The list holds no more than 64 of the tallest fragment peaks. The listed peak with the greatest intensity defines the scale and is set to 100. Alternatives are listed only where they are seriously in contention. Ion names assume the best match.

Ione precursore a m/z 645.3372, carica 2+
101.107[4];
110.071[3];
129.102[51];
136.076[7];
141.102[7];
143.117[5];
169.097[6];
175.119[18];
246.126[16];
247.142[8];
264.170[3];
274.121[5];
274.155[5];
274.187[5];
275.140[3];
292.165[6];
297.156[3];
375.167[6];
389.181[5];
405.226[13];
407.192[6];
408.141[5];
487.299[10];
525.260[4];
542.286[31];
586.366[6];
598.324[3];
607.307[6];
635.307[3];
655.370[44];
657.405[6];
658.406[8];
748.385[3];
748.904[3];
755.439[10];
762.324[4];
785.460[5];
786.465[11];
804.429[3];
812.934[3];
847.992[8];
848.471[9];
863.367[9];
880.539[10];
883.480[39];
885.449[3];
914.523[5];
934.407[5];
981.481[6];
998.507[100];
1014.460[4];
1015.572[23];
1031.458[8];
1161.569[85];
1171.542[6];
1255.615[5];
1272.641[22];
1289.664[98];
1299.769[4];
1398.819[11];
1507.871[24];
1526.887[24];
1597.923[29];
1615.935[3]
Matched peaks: 101.107 = a1, 110.071 = imm. H, 136.076 = imm. Y, 175.119 = y1, 264.170 = a2, 274.155 = b2-H2O, 274.187 = y2, 275.140 = b2-NH3, 292.165 = b2, 389.181 = b3-H2O, 405.226 = y3, 407.192 = b3, 408.141 = YDE internal, 525.260 = y4-NH3, 542.286 = y4, 607.307 = a5, 635.307 = b5, 655.370 = y5, 748.385 = b6, 883.480 = y7, 885.449 = b7, 981.481 = y8-NH3, 998.507 = y8, 1161.569 = y9, 1289.664 = precursor
Possible sequences:
1) KYDEVLHMVR, probability 99%
Error: +0.0 ppm
Explained intensity: 56%
Bonds covered: 8 of 9
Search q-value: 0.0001
Measured neutral mass: 1288.660 Da
Another precursor seems to contribute: C[+57.0215]LTQQAVALQR, 2+, precursor 644.35. Ions: 274.121 = b2, 375.167 = b3, 487.299 = y4, 586.366 = y5, 657.405 = y6, 785.460 = y7

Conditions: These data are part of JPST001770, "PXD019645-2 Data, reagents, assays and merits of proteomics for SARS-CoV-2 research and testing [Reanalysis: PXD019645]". The peptides come from proteins digested with trypsin. Mass spectrometer: Orbitrap Fusion Lumos.